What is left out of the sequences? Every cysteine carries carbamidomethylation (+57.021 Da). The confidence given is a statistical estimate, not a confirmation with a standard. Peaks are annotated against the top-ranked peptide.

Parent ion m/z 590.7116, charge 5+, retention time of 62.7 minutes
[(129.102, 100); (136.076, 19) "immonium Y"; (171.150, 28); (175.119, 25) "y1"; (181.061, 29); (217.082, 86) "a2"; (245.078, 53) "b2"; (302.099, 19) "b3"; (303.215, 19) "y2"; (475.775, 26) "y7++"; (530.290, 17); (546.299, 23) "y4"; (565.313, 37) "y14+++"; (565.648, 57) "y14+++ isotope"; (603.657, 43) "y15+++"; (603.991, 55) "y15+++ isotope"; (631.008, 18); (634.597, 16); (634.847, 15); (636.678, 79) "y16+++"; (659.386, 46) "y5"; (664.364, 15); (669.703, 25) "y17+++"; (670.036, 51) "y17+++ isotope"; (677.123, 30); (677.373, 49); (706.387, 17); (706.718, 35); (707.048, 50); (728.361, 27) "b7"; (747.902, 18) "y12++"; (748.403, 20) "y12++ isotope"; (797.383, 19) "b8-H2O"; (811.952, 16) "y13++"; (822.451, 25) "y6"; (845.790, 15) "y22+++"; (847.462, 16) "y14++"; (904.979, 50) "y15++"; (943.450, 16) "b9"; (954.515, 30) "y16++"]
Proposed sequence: DEGIKNASQVVDAKTKEADKYLNEKR
Confidence in the match: almost certain
Close rivals: none in contention
Elemental formula: C125H209N37O45
Mass error: +0.4 ppm
Share of listed intensity explained: 69%
Bonds covered: 16 of 25
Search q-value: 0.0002
Measured neutral mass: 2948.522 Da

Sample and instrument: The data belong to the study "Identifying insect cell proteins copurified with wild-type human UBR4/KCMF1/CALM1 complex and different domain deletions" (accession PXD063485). Derived from Trichoplusia ni. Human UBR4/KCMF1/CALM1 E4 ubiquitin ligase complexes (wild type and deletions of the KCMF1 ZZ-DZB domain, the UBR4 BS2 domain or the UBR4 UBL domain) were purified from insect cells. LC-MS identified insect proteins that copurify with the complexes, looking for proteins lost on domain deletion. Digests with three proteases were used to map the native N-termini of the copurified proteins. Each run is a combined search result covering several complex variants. The sample: strain: High Five cells; material: purified recombinant human UBR4/KCMF1/CALM1 complex with copurified insect proteins; extract: HisTrap affinity and size-exclusion purification. Protease for the digest: Asp-N. Run on Orbitrap Exploris 480, fragmented with HCD.